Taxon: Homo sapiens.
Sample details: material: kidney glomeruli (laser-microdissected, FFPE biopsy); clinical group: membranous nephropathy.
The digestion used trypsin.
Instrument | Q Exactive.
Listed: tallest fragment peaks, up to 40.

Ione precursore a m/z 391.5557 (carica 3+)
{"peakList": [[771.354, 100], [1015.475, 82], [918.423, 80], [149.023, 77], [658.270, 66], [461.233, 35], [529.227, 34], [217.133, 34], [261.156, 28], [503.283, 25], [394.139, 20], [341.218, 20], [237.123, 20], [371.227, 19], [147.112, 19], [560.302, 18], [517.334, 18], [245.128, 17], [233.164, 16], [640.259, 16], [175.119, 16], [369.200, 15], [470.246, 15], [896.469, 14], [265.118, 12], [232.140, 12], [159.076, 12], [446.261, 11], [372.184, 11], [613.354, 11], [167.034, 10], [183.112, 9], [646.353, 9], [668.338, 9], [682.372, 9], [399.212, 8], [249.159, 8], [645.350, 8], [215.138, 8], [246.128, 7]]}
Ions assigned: 147.112 = y(1) | 261.156 = y(3) | 461.233 = y(5) | 560.302 = y(6) | 371.227 = b(3) | 613.354 = b(5) | 372.184 = y(4)-18
Top hit: LKELEVAEGGK
Chance of being right: 0.90
Next best: none
PTMs: none; Formula: C51H89N13O18; Theoretical neutral mass: 1171.6449 Da; Mass error: +0.4 ppm; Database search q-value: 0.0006; Protein: Hsp90 co-chaperone Cdc37 (CDC37, Q16543); Observed mass: 1171.645 Da; Stretches of unproven order: L1-E3, L4-E5, A7-E8